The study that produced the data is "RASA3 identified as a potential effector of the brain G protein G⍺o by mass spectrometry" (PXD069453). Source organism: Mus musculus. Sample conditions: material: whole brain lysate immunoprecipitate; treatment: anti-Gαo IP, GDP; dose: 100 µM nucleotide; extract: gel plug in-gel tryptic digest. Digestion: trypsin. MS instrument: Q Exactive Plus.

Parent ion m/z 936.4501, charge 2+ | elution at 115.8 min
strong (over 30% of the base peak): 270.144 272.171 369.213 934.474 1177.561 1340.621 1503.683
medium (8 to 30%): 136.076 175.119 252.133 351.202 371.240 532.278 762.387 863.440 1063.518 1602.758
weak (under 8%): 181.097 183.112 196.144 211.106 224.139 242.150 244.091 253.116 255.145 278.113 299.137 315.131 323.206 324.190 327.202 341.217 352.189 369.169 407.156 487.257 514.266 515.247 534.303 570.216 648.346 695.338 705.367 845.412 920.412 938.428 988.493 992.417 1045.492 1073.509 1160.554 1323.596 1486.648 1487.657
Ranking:
1) (ac)-INVYYNEATGGNYVPR (0.65)
Observed mass: 1870.886 Da
Marked peaks: 175.119 -> y(1); 272.171 -> y(2); 371.240 -> y(3); 534.303 -> y(4); 648.346 -> y(5); 705.367 -> y(6); 762.387 -> y(7); 863.440 -> y(8); 934.474 -> y(9); 1063.518 -> y(10); 1177.561 -> y(11); 1340.621 -> y(12); 1503.683 -> y(13); 1602.758 -> y(14); 270.144 -> b(2); 369.213 -> b(3); 532.278 -> b(4); 695.338 -> b(5); 938.428 -> b(7); 255.145 -> y(2)-NH3; 1323.596 -> y(12)-NH3; 1486.648 -> y(13)-NH3; 252.133 -> b(2)-H2O; 253.116 -> b(2)-NH3; 351.202 -> b(3)-H2O; 352.189 -> b(3)-NH3; 514.266 -> b(4)-H2O; 515.247 -> b(4)-NH3; 920.412 -> b(7)-H2O; 242.150 -> a(2); 341.217 -> a(3); 244.091 -> internal NE; 278.113 -> internal YN; 315.131 -> internal NEA; 407.156 -> internal YNE; 570.216 -> internal YYNE; 136.076 -> immonium Y; 1487.657 -> y(13)-NH3+i